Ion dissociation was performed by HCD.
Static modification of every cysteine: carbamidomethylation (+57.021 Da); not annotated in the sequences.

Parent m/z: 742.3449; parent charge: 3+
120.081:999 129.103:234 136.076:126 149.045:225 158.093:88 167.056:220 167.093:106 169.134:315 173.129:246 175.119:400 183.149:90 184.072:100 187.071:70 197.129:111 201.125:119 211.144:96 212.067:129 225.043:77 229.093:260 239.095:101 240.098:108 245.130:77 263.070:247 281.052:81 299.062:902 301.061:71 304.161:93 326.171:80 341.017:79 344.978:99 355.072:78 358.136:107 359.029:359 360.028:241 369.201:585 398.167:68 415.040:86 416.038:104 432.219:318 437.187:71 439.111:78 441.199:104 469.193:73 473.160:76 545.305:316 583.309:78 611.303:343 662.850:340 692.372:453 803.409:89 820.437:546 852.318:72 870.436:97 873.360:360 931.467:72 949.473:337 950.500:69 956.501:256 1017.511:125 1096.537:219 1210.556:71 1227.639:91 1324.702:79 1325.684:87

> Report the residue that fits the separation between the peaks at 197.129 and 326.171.
The spacing of 129.042 matches glutamate (E), whose residue mass is 129.043.

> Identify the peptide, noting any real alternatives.
PVEDGIM(ox)DAANFEQFLQER
Match probability: 0.99
Not ruled out: none

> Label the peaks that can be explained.
120.081 [imm. F], 158.093 [y1-NH3], 169.134 [a2], 175.119 [y1], 187.071 [internal DA], 197.129 [b2], 263.070 [internal M(ox)D], 304.161 [y2], 326.171 [b3], 432.219 [y3], 441.199 [b4], 545.305 [y4], 583.309 [a6], 611.303 [b6], 692.372 [y5], 803.409 [y6-NH3], 820.437 [y6], 873.360 [b8], 931.467 [y7-H2O], 949.473 [y7], 1096.537 [y8]

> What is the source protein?
Large ribosomal subunit protein eL22 (RPL22, P35268), residues 28 to 46.